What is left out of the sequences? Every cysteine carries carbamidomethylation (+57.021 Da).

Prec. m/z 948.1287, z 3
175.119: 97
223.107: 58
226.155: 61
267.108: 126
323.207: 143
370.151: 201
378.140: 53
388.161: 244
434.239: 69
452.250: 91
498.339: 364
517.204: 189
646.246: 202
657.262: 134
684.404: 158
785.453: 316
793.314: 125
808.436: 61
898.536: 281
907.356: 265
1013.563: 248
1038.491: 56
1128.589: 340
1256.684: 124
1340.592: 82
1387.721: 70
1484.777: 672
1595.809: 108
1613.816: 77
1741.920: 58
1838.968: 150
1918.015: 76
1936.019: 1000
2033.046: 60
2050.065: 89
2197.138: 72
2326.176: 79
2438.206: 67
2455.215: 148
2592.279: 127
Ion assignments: y17 at 1936.019; y13 at 1484.777; y4 at 498.339; y10 at 1128.589; y7 at 785.453; y8 at 898.536; b7 at 907.356; y9 at 1013.563; b3 at 388.161; b5 at 646.246; b3-H2O at 370.151; b4 at 517.204; y6 at 684.404; y16 at 1838.968; y21 at 2455.215; internal PPK at 323.207; y22 at 2592.279; internal HE at 267.108; b6 at 793.314; y11 at 1256.684; y14-H2O at 1595.809; y1 at 175.119; internal PPKE at 452.250; y18 at 2050.065; b11-H2O at 1340.592; y20 at 2326.176; y14 at 1613.816; y17-H2O at 1918.015; y19 at 2197.138; y12 at 1387.721; y21-NH3 at 2438.206; internal PK at 226.155; y18-NH3 at 2033.046; a2 at 223.107; y15 at 1741.920
Suggested sequence: SYHEEFNPPKEPMKDDITGEPLIR
Reliability: near certain, 99%
Other candidates: nothing close
PTMs: none; Elemental formula: C126H192N32O41S; Precursor mass error: -0.0 ppm; Share of listed intensity explained: 95%; Bonds covered: 19 of 23; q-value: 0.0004; From protein: Adenylate kinase 2, mitochondrial (Ak2, A0A9J7FF76); Location: 151-174; Stretches of unproven order: S1-Y2, G19-E20, P21-I23

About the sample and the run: The sample material stems from Cricetulus griseus. Sample conditions: strain: CHO cells; material: cells; extract: membrane fraction. Peptides were generated by digestion with trypsin. Spectra from Q Exactive HF. Charge deconvolution was applied to those fragments whose charge was readable.